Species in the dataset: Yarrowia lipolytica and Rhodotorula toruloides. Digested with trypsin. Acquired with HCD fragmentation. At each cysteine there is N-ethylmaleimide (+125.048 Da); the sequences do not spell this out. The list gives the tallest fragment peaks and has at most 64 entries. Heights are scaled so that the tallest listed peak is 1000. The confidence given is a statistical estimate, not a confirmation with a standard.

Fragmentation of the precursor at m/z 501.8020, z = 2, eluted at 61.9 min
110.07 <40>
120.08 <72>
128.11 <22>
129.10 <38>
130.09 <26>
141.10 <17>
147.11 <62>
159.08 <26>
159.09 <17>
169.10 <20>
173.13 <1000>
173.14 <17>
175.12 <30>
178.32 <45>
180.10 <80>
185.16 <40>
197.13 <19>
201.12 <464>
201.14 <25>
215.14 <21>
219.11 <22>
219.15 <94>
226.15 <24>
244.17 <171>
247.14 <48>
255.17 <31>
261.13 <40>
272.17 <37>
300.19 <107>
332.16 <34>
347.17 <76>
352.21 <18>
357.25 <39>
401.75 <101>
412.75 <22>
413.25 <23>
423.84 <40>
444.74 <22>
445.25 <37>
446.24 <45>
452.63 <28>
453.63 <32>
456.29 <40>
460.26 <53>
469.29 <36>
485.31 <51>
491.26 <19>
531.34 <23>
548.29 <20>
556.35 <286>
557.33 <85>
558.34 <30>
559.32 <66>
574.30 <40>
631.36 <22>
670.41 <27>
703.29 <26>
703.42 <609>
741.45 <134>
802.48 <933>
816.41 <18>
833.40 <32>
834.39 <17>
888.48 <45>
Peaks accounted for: y1 +K 147.11; y2 +P 244.17; y3 +L 357.25; y4 +Q 485.31; y5 +A 556.35; y6 +F 703.42; y6^2 352.21; y7 +V 802.48; y7^2 401.75; b2 +SI 201.12; b3 +V 300.19; y1-H2O 129.10; y1-NH3 130.09; y2-H2O 226.15; a2 173.13; int. FA 219.11; int. VF-CO 219.15; int. VF 247.14; int. FAQ 347.17; int. VFAQ 446.24; int. FAQL 460.26; Imm-F 120.08
Match: SIVFAQLPK (prob. 0.99)
Molecular formula: C48H79N11O12
Monoisotopic mass: 1001.5910 Da
Precursor mass error: -1.5 ppm
Explained intensity: 75%
Backbone bonds with an ion: 7 of 8